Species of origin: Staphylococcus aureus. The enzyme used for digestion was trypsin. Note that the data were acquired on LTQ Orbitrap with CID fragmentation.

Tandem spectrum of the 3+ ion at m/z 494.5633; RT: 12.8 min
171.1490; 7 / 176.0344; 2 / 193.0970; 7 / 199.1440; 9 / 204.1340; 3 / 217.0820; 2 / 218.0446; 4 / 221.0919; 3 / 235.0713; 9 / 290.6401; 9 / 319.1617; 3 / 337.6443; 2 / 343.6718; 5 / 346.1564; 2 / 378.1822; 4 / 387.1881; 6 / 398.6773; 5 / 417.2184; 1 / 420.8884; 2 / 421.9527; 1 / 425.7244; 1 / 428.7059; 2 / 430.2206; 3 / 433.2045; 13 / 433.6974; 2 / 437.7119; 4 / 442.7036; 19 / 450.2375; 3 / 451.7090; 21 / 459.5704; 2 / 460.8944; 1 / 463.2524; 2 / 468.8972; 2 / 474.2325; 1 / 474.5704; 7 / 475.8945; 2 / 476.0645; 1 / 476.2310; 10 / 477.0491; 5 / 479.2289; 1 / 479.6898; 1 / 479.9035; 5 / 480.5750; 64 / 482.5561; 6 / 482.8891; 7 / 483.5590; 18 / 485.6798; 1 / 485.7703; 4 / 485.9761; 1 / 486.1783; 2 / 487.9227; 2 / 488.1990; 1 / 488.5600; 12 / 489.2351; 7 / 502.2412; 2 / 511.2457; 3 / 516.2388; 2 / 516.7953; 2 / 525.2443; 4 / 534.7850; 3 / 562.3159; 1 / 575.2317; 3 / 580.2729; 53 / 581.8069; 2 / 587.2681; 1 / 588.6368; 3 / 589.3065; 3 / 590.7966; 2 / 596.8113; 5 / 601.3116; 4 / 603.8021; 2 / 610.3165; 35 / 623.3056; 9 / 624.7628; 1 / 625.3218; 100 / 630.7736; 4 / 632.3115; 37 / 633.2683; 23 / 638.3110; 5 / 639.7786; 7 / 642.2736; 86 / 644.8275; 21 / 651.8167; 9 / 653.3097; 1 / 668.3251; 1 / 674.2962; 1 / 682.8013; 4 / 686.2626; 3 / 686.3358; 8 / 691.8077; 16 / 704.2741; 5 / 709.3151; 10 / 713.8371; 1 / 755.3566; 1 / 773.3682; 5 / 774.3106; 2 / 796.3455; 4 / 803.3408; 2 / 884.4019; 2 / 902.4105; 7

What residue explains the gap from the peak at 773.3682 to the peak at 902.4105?
Delta = 129.0423; match: glutamate (E) (residue mass 129.0426).

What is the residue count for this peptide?
It has 13 residues.

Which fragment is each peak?
y11^2+ at 642.2736, y5 at 580.2729, y11-H2O^2+ at 633.2683, b8^2+ at 451.7090, b8-H2O^2+ at 442.7036, y12^2+ at 691.8077, y4 at 433.2045, precursor-H2O^3+ at 488.5600, y6 at 709.3151, y5^2+ at 290.6401, b2 at 199.1440, b6 at 686.3358, a2 at 171.1490, b11^2+ at 639.7786, b8 at 902.4105, b7^2+ at 387.1881, y7^2+ at 398.6773, b6^2+ at 343.6718, b7 at 773.3682, y7 at 796.3455, y12-H2O^2+ at 682.8013, b9^2+ at 525.2443, b11-H2O^2+ at 630.7736, b7-H2O^2+ at 378.1822, y2 at 204.1340, y3 at 319.1617, y6-H2O^2+ at 346.1564, b8-H2O at 884.4019, b9-H2O^2+ at 516.2388, internal SE at 217.0820, b7-H2O at 755.3566, internal KDED at 488.1990, b6-H2O at 668.3251

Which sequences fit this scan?
VVKDEDSEFNDGK
Estimated probability: 0.99
Close rivals: none in contention

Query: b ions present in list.
b2, b6, b7, b8, b9 and b11.

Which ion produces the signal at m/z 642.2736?
The peak at m/z 642.2736 belongs to y11^2+, i.e. the last 11 residues (KDEDSEFNDGK), charge 2+.

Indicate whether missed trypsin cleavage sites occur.
1: after K3.

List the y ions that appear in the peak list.
y2, y3, y4, y5, y6, y7, y11 and y12.